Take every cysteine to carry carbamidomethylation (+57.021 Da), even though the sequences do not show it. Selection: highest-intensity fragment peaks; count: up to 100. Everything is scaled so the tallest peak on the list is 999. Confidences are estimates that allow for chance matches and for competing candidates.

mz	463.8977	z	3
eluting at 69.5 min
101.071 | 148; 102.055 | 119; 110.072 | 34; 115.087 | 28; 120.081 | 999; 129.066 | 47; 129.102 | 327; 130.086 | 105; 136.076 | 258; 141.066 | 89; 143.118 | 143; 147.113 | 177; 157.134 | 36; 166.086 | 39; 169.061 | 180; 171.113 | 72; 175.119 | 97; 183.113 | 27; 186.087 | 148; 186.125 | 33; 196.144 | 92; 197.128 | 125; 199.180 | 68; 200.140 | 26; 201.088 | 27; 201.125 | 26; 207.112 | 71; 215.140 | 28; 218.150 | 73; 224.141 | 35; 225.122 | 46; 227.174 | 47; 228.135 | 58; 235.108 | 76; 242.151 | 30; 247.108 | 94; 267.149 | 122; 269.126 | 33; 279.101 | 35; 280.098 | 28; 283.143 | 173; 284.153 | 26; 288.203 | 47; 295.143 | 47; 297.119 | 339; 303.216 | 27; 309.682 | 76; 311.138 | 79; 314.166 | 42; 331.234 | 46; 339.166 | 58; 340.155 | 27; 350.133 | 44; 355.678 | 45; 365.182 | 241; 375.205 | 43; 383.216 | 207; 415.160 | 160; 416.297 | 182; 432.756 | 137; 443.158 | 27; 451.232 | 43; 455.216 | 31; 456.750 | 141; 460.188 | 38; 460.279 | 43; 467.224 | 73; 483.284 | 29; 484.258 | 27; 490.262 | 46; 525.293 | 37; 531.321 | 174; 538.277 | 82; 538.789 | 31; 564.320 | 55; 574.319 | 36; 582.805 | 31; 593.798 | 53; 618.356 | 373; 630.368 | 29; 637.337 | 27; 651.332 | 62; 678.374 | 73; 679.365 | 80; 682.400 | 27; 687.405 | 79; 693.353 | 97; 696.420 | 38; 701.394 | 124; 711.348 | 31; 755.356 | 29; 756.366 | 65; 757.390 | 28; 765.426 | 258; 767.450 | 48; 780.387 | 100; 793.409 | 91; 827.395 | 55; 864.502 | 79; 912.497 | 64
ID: EGQYFFSDIRK
Match confidence: 0.99
Monoisotopic mass: 1388.6725 Da | Precursor mass error: -0.9 ppm | Explained intensity: 55% | Backbone bonds with an ion: 8 of 10 | Measured neutral mass: 1388.671 Da
Peak annotations:
101.07 → imm(Q)
102.06 → a(1)
120.08 → imm(F)
129.10 → y(1)-H2O
130.09 → y(1)-NH3
136.08 → imm(Y)
147.11 → y(1)
169.06 → b(2)-H2O
186.09 → internal-GQ
200.14 → y(3)-NH3++
207.11 → internal-FS-CO
235.11 → internal-FS
267.15 → internal-FF-CO
283.14 → internal-YF-CO
295.14 → internal-FF
297.12 → b(3)-H2O
303.22 → y(2)
309.68 → y(5)++
311.14 → internal-YF
350.13 → internal-FSD
383.22 → y(6)++
416.30 → y(3)
456.75 → y(7)++
531.32 → y(4)
538.28 → y(8)++
593.80 → y(9)-NH3++
618.36 → y(5)
765.43 → y(6)
912.50 → y(7)

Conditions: The protease here was trypsin. Run on Orbitrap Exploris 480, fragmented with HCD.